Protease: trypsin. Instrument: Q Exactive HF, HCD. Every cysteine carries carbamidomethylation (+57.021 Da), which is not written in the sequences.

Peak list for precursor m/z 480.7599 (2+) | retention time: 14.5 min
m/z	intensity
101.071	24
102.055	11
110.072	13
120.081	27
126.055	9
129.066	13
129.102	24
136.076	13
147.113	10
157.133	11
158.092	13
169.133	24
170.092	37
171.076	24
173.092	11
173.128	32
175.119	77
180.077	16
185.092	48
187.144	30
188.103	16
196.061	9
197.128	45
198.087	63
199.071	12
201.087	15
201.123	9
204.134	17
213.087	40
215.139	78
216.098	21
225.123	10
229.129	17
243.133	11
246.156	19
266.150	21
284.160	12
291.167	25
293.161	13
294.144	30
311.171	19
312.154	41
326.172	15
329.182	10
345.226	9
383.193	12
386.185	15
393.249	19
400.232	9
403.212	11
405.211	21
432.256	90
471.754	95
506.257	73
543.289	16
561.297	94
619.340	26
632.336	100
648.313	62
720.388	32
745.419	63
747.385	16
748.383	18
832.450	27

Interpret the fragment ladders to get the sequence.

The precursor ion at m/z 480.7599 carries charge 2+, so its neutral mass is 959.505 Da.

Series: y; read from: C-terminus; start: water plus a proton (19.018):
y1 175.119: +156.101 = R
y2 246.156: +71.037 = A
y3 345.226: +99.070 = V
y4 432.256: +87.030 = S
y5 561.297: +129.041 = E
y6 632.336: +71.039 = A
y7 745.419: +113.083 = L/I
y8 832.450: +87.031 = S
Interval from the last y ion to the full peptide (MH+): 128.06 = Q

Stepping through the b ions from the N-terminus, beginning from a proton (1.007):
b2 216.098: +215.091 = a gap (could be N + T, or Q + S, in either order)
b3 329.182: +113.084 = L/I

The matched sequence, QSLAESVAR, has a theoretical mass of 959.504 Da. The mass differences alone cannot distinguish L from I.

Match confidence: very high
Identified fragments: 101.07 -> a1; 102.06 -> imm. E; 158.09 -> y1-NH3; 173.09 -> internal AE-CO; 173.13 -> internal SL-CO; 175.12 -> y1; 188.10 -> a2; 198.09 -> b2-H2O; 199.07 -> b2-NH3; 201.09 -> internal AE; 201.12 -> internal SL; 216.10 -> b2; 229.13 -> y2-NH3; 246.16 -> y2; 311.17 -> b3-H2O; 312.15 -> b3-NH3; 329.18 -> b3; 345.23 -> y3; 383.19 -> b4-NH3; 432.26 -> y4; 471.75 -> p-H2O^2; 543.29 -> y5-H2O; 561.30 -> y5; 632.34 -> y6; 745.42 -> y7; 832.45 -> y8